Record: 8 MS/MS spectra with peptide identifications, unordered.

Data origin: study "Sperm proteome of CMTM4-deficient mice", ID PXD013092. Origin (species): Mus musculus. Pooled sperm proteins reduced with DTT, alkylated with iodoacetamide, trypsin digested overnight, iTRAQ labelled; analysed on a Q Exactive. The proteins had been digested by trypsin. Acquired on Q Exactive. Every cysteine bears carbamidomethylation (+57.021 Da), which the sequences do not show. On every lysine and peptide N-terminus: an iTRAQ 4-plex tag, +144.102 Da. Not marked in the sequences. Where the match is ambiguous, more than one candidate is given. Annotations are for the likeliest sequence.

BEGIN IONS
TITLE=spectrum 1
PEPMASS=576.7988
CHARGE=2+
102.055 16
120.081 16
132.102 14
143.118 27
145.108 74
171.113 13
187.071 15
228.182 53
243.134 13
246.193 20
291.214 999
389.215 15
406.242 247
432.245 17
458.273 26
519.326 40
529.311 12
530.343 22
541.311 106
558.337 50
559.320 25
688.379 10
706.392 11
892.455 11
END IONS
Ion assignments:
132.102	y1
458.273	b3
559.320	b4
706.392	b5
892.455	b7
243.134	y2-H2O
541.311	b4-H2O
688.379	b5-H2O
102.055	imm. E
120.081	imm. F
145.108	cleaved tag
Candidate peptides:
1) LAETFEGEL [highly likely]
Mods: only the fixed ones
Protein match: Calcium channel flower homolog (Cacfd1, Q8BG21)
Precursor neutral mass: 1151.583 Da
Order not fixed by the main ion series: L1-E3, E6-G7

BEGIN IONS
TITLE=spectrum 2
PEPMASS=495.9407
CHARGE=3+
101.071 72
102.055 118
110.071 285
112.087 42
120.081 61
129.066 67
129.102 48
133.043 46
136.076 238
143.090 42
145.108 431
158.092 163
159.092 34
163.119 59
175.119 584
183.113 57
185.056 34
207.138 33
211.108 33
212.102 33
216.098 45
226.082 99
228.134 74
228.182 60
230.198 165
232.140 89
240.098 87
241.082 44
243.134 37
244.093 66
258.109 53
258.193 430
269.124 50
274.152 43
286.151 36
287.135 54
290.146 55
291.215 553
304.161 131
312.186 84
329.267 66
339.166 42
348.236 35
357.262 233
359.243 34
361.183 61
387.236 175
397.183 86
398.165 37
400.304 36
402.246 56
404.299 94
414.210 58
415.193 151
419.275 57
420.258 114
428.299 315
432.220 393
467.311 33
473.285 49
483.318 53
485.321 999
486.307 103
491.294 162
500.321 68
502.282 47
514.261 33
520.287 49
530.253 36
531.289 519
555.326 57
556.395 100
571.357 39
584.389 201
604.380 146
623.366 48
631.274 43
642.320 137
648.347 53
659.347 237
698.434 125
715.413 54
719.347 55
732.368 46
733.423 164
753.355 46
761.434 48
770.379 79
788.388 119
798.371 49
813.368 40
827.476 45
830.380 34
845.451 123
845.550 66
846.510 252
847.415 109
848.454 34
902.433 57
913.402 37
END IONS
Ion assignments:
175.119	y1
304.161	y2
432.220	y3
531.289	y4
659.347	y5
788.388	y6
902.433	y7
258.193	b1
357.262	b2
428.299	b3
485.321	b4
584.389	b5
698.434	b6
827.476	b7
158.092	y1-NH3
286.151	y2-H2O
287.135	y2-NH3
414.210	y3-H2O
415.193	y3-NH3
514.261	y4-NH3
642.320	y5-NH3
770.379	y6-H2O
467.311	b4-H2O
230.198	a1
329.267	a2
400.304	a3
556.395	a5
129.066	internal-AG
216.098	internal-NE-CO
226.082	internal-NE-H2O
228.134	internal-QV
240.098	internal-EQ-H2O
244.093	internal-NE
258.109	internal-EQ
101.071	imm. Q
102.055	imm. E
112.087	imm. R-NH3
145.108	cleaved tag
Candidate peptides:
1) LVAGVNEQVQER [almost certain]
Mods: only the fixed ones
Protein match: Predicted gene, 61592 (Gm61592, A0ABA7IW14)
Precursor neutral mass: 1484.800 Da
Order not fixed by the main ion series: none

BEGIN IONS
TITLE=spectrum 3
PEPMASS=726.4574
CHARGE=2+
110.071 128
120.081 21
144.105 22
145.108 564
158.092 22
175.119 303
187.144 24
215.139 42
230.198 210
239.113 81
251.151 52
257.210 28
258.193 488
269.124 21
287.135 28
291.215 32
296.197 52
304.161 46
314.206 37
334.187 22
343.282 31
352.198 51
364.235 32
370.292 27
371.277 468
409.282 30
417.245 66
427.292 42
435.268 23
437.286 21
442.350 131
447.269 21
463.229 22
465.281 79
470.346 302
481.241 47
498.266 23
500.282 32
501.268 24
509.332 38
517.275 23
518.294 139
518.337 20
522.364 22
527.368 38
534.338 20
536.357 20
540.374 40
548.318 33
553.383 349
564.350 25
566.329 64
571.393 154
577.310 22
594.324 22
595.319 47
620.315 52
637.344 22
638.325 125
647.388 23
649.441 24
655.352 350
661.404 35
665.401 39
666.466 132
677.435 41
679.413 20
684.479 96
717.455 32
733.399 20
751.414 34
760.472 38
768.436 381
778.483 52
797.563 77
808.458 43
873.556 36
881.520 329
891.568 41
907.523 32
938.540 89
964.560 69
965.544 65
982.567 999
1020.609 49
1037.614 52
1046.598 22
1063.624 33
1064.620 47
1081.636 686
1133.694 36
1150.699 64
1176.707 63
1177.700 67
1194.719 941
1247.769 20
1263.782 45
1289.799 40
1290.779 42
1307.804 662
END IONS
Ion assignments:
175.119	y1
304.161	y2
417.245	y3
518.294	y4
655.352	y5
768.436	y6
881.520	y7
982.567	y8
1081.636	y9
1194.719	y10
258.193	b1
371.277	b2
470.346	b3
571.393	b4
684.479	b5
797.563	b6
518.337	b8 2+
158.092	y1-NH3
287.135	y2-NH3
500.282	y4-H2O
501.268	y4-NH3
637.344	y5-H2O
638.325	y5-NH3
751.414	y6-NH3
964.560	y8-H2O
965.544	y8-NH3
1063.624	y9-H2O
1176.707	y10-H2O
1177.700	y10-NH3
553.383	b4-H2O
666.466	b5-H2O
509.332	b8-H2O 2+
230.198	a1
343.282	a2
442.350	a3
717.455	prec-H2O 2+
187.144	internal-TL-CO
215.139	internal-TL
239.113	internal-HT
251.151	internal-LH
296.197	internal-LVT-H2O
314.206	internal-LVT
334.187	internal-LHT-H2O
352.198	internal-LHT
364.235	internal-LLH
427.292	internal-LVTL
465.281	internal-TLLH
481.241	internal-HTLE
110.071	imm. H
145.108	cleaved tag
Candidate peptides:
1) ILVTLLHTLER [almost certain]
Mods: only the fixed ones
Precursor neutral mass: 1450.900 Da
Order not fixed by the main ion series: none

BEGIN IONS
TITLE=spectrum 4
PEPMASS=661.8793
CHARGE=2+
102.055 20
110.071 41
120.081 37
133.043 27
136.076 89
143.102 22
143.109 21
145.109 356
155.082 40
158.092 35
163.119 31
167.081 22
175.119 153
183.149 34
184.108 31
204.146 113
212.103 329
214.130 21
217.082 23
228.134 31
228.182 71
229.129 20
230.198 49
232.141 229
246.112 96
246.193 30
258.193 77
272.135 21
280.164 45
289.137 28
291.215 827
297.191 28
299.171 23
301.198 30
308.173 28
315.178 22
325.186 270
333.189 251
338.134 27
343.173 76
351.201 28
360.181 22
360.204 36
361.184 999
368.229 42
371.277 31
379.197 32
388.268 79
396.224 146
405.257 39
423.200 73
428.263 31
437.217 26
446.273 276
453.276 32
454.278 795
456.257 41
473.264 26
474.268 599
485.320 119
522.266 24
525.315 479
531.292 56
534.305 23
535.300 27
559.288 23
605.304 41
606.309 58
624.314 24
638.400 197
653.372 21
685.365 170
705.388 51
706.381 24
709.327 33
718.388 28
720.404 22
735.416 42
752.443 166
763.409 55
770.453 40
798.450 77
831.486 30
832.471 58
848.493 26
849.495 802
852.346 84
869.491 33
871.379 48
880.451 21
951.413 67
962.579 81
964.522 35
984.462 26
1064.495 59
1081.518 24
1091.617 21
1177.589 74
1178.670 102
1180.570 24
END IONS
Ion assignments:
291.215	y1
454.278	y2
525.315	y3
638.400	y4
752.443	y5
849.495	y6
962.579	y7
1091.617	y8
232.141	b1
361.184	b2
474.268	b3
685.365	b5
798.450	b6
869.491	b7
735.416	y5-NH3
832.471	y6-NH3
343.173	b2-H2O
456.257	b3-H2O
204.146	a1
333.189	a2
446.273	a3
770.453	a6
653.372	prec-NH3 2+
184.108	internal-PN-CO
212.103	internal-PN
228.134	internal-NL
299.171	internal-NLA
325.186	internal-LPN
396.224	internal-PNLA
559.288	internal-PNLAY
102.055	imm. E
136.076	imm. Y
145.109	cleaved tag
Candidate peptides:
1) SELPNLAYK [almost certain]
Mods: only the fixed ones
Protein match: Palmitoyl-protein thioesterase ABHD10, mitochondrial (Abhd10, Q6PE15)
Precursor neutral mass: 1321.744 Da
Order not fixed by the main ion series: none

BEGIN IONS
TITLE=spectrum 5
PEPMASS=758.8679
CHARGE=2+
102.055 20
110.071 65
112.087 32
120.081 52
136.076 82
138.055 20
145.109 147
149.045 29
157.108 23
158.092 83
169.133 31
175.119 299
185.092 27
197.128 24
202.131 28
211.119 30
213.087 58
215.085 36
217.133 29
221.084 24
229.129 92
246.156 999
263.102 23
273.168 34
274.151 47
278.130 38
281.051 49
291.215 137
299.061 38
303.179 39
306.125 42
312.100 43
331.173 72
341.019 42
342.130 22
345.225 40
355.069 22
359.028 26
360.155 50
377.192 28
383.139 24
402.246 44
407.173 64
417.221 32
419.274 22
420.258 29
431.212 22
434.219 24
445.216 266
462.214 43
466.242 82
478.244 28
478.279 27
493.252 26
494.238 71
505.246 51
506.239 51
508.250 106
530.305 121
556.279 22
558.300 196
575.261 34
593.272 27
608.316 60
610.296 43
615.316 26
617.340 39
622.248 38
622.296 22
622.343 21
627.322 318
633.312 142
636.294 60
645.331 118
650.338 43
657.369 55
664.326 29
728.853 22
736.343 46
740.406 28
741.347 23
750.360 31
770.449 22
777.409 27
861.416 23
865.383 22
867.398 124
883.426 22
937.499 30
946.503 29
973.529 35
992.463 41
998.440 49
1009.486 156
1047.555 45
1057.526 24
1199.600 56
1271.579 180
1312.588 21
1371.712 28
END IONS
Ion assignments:
175.119	y1
246.156	y2
508.250	y4
867.398	y7
622.296	y10 2+
274.151	b1
331.173	b2
494.238	b3
650.338	b4
1009.486	b7
505.246	b7 2+
1271.579	b9
636.294	b9 2+
157.108	y1-H2O
158.092	y1-NH3
229.129	y2-NH3
633.312	b4-NH3
992.463	b7-NH3
303.179	a2
466.242	a3
622.343	a4
750.360	prec-NH3 2+
263.102	internal-FD
360.155	internal-PFD
377.192	internal-GYR
417.221	internal-YRP
622.248	internal-PFDFD
102.055	imm. E
112.087	imm. R-NH3
120.081	imm. F
136.076	imm. Y
145.109	cleaved tag
Candidate peptides:
1) EGYRPFDFDAR [almost certain]
Mods: only the fixed ones
Protein match: L-2-hydroxyglutarate dehydrogenase, mitochondrial (L2hgdh, Q91YP0)
Precursor neutral mass: 1515.721 Da
Order not fixed by the main ion series: P5-D7, F8-D9

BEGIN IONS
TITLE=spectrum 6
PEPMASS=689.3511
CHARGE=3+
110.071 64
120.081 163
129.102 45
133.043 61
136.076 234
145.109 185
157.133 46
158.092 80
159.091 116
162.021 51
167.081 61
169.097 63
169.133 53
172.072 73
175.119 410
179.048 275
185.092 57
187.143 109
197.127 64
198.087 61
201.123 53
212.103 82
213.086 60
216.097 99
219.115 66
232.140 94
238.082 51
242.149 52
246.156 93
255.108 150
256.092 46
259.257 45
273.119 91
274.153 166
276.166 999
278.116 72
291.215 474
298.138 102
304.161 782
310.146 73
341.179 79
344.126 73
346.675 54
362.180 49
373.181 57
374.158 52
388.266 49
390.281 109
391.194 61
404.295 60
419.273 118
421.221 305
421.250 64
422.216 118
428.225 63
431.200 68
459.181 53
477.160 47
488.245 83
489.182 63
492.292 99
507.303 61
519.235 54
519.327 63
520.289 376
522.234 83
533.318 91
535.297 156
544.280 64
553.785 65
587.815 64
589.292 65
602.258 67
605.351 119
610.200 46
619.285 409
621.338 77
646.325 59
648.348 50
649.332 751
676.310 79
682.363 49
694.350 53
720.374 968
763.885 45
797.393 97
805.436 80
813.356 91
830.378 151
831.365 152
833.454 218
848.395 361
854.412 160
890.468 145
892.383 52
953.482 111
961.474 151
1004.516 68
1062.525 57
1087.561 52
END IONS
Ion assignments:
175.119	y1
276.166	y2
391.194	y3
522.234	y4
619.285	y5
310.146	y5 2+
848.395	y7
961.474	y8
1062.525	y9
274.153	b1
421.221	b2
520.289	b3
649.332	b4
720.374	b5
833.454	b6
890.468	b7
1004.516	b8
158.092	y1-NH3
373.181	y3-H2O
602.258	y5-NH3
830.378	y7-H2O
831.365	y7-NH3
1087.561	b9-H2O
246.156	a1
492.292	a3
621.338	a4
172.072	internal-GN
198.087	internal-NT-H2O
216.097	internal-NT
242.149	internal-LQ
255.108	internal-GNT-H2O
273.119	internal-GNT
344.126	internal-PMD
120.081	imm. F
145.109	cleaved tag
Candidate peptides:
1) EFVEAIGNTLQTPMDTR [almost certain]
Mods: only the fixed ones
Protein match: Tripartite motif-containing protein 14 (Trim14, Q8BVW3)
Precursor neutral mass: 2065.031 Da
Order not fixed by the main ion series: Q11-T12

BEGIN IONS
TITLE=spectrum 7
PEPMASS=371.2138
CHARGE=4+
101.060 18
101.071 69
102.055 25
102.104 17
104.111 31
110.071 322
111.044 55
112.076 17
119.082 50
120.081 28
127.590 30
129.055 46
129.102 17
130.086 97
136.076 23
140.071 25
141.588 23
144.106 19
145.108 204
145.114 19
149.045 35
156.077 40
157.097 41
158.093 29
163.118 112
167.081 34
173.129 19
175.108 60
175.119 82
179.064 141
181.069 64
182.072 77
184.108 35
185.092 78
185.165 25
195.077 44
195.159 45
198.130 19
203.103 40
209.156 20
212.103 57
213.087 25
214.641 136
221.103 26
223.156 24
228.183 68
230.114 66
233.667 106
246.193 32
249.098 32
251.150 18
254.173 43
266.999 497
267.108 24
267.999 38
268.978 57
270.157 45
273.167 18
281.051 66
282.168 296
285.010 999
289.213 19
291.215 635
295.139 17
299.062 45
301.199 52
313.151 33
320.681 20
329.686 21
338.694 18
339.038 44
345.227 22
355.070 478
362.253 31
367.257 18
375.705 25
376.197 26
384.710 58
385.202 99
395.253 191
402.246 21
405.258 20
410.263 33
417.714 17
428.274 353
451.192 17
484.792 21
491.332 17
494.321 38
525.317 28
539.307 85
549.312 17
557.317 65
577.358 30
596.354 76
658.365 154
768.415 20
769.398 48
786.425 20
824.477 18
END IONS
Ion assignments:
291.215	y1
428.274	y2
214.641	y2 2+
557.317	y3
658.365	y4
329.686	y4 2+
786.425	y5
282.168	b1
141.588	b1 2+
395.253	b2
198.130	b2 2+
494.321	b3
824.477	b6
410.263	y2-H2O
539.307	y3-H2O
270.157	y3-H2O 2+
320.681	y4-H2O 2+
768.415	y5-H2O
769.398	y5-NH3
384.710	y5-H2O 2+
385.202	y5-NH3 2+
577.358	b4-H2O
254.173	a1
367.257	a2
101.071	imm. Q
102.055	imm. E
110.071	imm. H
145.108	cleaved tag
Candidate peptides:
1) HLVTTQTEHK [almost certain]
Mods: only the fixed ones
Protein match: Cysteine desulfurase (Nfs1, Q9Z1J3)
Precursor neutral mass: 1480.826 Da
Order not fixed by the main ion series: none

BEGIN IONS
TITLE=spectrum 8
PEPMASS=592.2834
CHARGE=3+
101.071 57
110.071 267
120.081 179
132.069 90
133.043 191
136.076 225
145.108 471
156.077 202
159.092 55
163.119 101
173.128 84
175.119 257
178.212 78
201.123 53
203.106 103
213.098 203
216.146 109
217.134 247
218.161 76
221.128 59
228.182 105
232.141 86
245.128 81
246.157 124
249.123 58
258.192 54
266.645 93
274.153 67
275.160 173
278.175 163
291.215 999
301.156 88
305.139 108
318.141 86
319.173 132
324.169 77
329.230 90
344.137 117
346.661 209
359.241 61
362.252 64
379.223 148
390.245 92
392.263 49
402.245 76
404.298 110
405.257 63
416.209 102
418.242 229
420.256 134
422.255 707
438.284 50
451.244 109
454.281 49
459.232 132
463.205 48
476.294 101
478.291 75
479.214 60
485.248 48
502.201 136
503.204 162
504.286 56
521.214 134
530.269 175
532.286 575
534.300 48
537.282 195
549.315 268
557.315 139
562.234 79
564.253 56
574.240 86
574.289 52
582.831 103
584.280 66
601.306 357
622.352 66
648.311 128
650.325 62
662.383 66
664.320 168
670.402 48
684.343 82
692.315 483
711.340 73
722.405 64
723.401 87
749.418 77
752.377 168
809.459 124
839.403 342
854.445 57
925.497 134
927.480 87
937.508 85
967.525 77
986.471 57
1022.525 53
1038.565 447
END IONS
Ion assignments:
291.215	y1
422.255	y2
537.282	y3
752.377	y5
839.403	y6
986.471	y7
232.141	b1
319.173	b2
418.242	b3
532.286	b4
692.315	b5
648.311	y4-NH3
324.169	y4-H2O 2+
390.245	a3
504.286	a4
664.320	a5
101.071	imm. Q
120.081	imm. F
133.043	imm. C(cam)
145.108	cleaved tag
Candidate peptides:
1) SSVNCPFSSQDMK [almost certain]
Mods: only the fixed ones
Protein match: ATP-dependent RNA helicase A (Dhx9, O70133)
Precursor neutral mass: 1773.828 Da
Order not fixed by the main ion series: S9-Q10